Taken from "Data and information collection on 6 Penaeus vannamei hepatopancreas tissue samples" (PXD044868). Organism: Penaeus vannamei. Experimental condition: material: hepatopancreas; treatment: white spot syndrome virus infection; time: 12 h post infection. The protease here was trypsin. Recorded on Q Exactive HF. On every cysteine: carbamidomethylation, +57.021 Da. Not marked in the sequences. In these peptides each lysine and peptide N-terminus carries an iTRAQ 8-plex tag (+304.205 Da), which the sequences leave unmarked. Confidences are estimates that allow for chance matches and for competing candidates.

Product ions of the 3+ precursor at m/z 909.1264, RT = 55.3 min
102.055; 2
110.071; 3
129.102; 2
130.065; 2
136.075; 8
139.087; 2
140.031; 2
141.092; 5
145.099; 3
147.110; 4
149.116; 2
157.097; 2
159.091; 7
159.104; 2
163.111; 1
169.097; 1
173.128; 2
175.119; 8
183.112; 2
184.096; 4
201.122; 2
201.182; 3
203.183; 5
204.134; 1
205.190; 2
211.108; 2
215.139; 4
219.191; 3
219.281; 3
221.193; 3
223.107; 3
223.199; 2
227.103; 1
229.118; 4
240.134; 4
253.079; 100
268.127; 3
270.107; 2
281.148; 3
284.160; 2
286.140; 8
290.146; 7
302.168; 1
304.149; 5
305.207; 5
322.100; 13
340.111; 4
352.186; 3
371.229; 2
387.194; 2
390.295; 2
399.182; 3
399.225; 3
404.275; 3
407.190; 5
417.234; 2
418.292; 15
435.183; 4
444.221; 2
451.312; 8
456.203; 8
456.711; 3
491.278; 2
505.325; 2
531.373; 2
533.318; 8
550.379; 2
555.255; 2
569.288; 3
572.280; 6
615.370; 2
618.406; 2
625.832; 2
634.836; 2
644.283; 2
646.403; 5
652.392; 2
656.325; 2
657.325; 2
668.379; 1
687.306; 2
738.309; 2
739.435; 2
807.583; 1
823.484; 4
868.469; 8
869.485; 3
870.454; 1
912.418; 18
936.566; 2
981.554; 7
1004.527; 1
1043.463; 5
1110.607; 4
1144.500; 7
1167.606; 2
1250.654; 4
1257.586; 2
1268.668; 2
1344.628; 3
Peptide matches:
1. LSFSEIEGTLSLTMPQDQGPDR 99%
Chemical formula: C110[13C]7H189N30[15N]O41S
Calculated mass: 2724.3583 Da
Backbone bonds with an ion: 20 of 21
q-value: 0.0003
Species: Penaeus vannamei
Neutral mass: 2724.357 Da
Fragment annotation: y1 at 175.119; y2 at 290.146; y3 at 387.194; y4 at 444.221; y5 at 572.280; y6 at 687.306; y8 at 912.418; y8++ at 456.711; y9 at 1043.463; y10 at 1144.500; y11 at 1257.586; y12 at 1344.628; b1 at 418.292; b2 at 505.325; b3 at 652.392; b4 at 739.435; b5 at 868.469; b6 at 981.554; b7 at 1110.607; b8 at 1167.606; b9 at 1268.668; y5-NH3 at 555.255; y7-H2O++ at 399.182; b9-H2O at 1250.654; a1 at 390.295; internal-GPD at 270.107; internal-TLS-H2O at 284.160; internal-TLS at 302.168; Imm-E at 102.055